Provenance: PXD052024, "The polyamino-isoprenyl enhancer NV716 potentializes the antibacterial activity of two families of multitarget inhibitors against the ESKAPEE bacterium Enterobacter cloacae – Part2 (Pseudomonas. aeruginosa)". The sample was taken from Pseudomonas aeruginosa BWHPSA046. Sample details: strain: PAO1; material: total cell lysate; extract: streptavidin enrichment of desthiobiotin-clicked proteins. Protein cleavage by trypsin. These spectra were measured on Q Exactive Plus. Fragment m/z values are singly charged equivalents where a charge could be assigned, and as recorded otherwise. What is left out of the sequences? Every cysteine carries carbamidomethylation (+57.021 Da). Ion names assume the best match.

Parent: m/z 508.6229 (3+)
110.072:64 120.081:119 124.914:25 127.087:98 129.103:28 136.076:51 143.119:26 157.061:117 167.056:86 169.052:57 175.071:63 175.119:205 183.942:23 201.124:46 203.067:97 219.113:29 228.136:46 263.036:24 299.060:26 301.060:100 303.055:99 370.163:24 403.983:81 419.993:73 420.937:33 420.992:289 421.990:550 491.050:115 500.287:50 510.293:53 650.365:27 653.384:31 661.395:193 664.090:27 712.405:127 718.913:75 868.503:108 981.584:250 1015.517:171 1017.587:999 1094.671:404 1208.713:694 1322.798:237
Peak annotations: 175.071: a2, 175.119: y1, 203.067: b2, 500.287: y4-H2O, 712.405: y6, 718.913: y12²⁺, 868.503: y7, 981.584: y8, 1094.671: y9, 1208.713: y10
Likeliest peptide: SDLNLLRPPLTER 0.99
Modifications: none
Precursor error: +0.1 ppm
Explained intensity: 34%
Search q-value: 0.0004
Measured neutral mass: 1522.847 Da